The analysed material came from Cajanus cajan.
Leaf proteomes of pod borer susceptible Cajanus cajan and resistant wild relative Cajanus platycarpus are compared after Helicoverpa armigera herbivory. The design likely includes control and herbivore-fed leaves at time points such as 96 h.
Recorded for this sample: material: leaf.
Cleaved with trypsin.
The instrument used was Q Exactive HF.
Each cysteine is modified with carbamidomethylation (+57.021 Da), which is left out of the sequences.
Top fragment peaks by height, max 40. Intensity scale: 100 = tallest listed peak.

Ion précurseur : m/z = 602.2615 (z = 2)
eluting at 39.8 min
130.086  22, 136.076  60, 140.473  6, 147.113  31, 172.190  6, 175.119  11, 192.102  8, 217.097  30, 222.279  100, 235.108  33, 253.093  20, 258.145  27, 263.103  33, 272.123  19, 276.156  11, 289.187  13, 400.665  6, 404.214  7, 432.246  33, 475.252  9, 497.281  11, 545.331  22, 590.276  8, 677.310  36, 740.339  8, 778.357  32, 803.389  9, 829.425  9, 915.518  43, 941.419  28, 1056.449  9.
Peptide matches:
  FDYTSDADAAK, firm, 99%
Monoisotopic mass: 1202.5091 Da
Backbone bonds with an ion: 9 of 10
Source protein: V-type proton ATPase subunit D (KK1_028263, A0A151S5C4)
Protein positions: 111-121
Neutral mass: 1202.508 Da
Stretches of unproven order: none
Labelled peaks: {"y(1)-NH3": 130.086, "immonium Y": 136.076, "y(1)": 147.113, "a(2)": 235.108, "b(2)": 263.103, "y(3)": 289.187, "y(4)": 404.214, "y(5)": 475.252, "y(6)": 590.276, "y(7)": 677.310, "y(8)": 778.357, "y(9)": 941.419, "y(10)": 1056.449}
Probable second peptide in the scan: CKDGVVLGVEK/2 at m/z 602.32, with y(2) 276.156, y(4) 432.246, y(5) 545.331, b(8) 829.425, y(9) 915.518